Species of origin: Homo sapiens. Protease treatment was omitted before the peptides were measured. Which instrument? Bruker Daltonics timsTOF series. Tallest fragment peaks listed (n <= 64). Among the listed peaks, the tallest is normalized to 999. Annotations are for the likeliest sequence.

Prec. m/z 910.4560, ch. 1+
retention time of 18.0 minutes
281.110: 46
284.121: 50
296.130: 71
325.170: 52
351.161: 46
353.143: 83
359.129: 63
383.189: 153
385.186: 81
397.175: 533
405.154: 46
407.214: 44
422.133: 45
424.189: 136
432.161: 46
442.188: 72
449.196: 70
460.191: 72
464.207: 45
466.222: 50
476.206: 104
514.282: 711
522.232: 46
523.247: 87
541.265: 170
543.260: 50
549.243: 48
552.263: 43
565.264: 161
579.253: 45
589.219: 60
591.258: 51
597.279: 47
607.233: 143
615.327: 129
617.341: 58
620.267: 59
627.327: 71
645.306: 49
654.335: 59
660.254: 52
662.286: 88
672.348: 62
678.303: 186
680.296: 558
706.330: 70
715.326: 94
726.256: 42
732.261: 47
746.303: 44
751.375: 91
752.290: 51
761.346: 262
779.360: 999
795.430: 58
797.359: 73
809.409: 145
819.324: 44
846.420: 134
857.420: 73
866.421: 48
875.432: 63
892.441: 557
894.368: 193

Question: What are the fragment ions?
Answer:
y5 514.282
y6 +T 615.327
y7 +G 672.348
y8 +H 809.409
b3 +THG 296.130
b4 +T 397.175
b6 +PA 565.264
b7 +D 680.296
b8 +V 779.360
y7-H2O 654.335
b7-H2O 662.286
b8-H2O 761.346
a8 751.375
parent-H2O 892.441
internal-PAD 284.121
internal-PADV 383.189

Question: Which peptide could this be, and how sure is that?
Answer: THGTPADVL (secure, 99%)

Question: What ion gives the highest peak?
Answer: m/z 779.360 corresponds to b8, i.e. the first 8 residues (THGTPADV), charge 1+.

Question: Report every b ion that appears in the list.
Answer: b3, b4, b6, b7 and b8.

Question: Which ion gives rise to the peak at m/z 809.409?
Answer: m/z 809.409 is due to y8, that is, the last 8 residues (HGTPADVL), charge 1+.

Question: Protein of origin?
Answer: Nuclear receptor corepressor 2 (NCOR2, Q9Y618), residues 1230 to 1238.